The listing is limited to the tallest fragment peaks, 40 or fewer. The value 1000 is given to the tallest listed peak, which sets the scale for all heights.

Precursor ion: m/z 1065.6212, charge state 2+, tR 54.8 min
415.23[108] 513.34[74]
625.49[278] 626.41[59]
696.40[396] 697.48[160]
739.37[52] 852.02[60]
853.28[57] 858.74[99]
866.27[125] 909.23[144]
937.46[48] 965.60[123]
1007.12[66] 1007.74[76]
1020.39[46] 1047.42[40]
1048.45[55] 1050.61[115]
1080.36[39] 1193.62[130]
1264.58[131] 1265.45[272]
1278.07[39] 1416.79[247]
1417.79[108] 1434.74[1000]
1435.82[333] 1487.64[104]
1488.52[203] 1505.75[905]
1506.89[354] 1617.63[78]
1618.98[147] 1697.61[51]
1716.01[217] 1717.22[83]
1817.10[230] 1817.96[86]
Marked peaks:
y4	415.23
y6 +PI	625.49
y7 +A	696.40
y9 +GI	866.27
y11 +LA	1050.61
b4	513.34
b6 +PE	739.37
b8 +IL	965.60
b9 +D	1080.36
b10 +L	1193.62
b11 +A	1264.58
b13 +GI	1434.74
b14 +A	1505.75
b16 +PI	1716.01
b16++	858.74
b17 +T	1817.10
b17++	909.23
b19++ +PV	1007.12
b13-H2O	1416.79
b14-H2O	1487.64
y6 isotope	626.41
y7 isotope	697.48
b13 isotope	1435.82
b14 isotope	1506.89
b17 isotope	1817.96
Putative peptide: ENRIPEILDLAGIAPITPVV
P(correct): 0.90
Lower-ranked matches: n/a
Modifications: none | Theoretical neutral mass: 2129.2096 Da | Explained intensity: 80% | Backbone bonds with an ion: 11 of 19 | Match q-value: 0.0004 | Neutral mass: 2129.228 Da | Specificity: one end was not made by the enzyme

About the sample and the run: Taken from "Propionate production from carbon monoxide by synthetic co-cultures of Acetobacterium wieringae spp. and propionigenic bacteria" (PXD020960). The study covers Acetobacterium wieringae and Anaerotignum neopropionicum DSM 3847. Sample conditions: strain: Acetobacterium wieringae strain JM + Anaerotignum neopropionicum DSM 3847; material: cell pellet; treatment: carbon monoxide with 20 mM acetate; medium: basal medium with 1 mM formate, 0.1 g/L yeast extract, 20 mM acetate, CO/N2/CO2 (50:30:20) headspace; time: day 4; extract: SDS lysate, in-gel trypsin digest; fraction: gel slice 2. The digest was prepared with trypsin. The fragmentation method was CID, and the measurements were made on LTQ Orbitrap. The fragment scans are low resolution (about ±0.5 m/z).